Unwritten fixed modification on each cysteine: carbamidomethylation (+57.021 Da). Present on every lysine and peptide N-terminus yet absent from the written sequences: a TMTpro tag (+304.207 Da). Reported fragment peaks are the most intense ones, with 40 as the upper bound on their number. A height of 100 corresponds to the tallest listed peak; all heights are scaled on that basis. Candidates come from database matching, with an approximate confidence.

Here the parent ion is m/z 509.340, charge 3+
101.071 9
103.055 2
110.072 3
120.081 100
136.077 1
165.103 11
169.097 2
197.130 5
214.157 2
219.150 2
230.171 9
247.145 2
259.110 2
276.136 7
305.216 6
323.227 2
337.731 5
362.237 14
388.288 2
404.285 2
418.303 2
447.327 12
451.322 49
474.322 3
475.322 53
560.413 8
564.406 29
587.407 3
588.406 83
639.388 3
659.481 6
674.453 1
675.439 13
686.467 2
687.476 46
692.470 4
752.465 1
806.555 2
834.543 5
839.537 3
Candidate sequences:
- GILVFQLK (prob. 99%)
Modified residues: only the fixed ones | Monoisotopic mass: 1524.9889 Da | Intensity explained: 87% | Bonds covered: 7 of 7 | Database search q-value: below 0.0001 | Protein: Afadin (Afdn, Q9QZQ1) | Order not fixed by the main ion series: none
Interpreted peaks: 101.071: imm Q | 120.081: imm F | 219.150: int. VF-CO | 247.145: int. VF | 276.136: int. FQ | 305.216: cleaved tag | 362.237: b(1)+ | 447.327: a(2)+ | 451.322: y(1)+ | 475.322: b(2)+ | 560.413: a(3)+ | 564.406: y(2)+ | 588.406: b(3)+ | 659.481: a(4)+ | 674.453: y(3)-H2O+ | 675.439: y(3)-NH3+ | 687.476: b(4)+ | 692.470: y(3)+ | 834.543: b(5)+ | 839.537: y(4)+

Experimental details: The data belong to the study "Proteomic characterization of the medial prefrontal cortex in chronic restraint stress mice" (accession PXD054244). Taxon: Mus musculus. Experimental condition: material: medial prefrontal cortex. Digestion: trypsin. Data were collected on Orbitrap Fusion Lumos.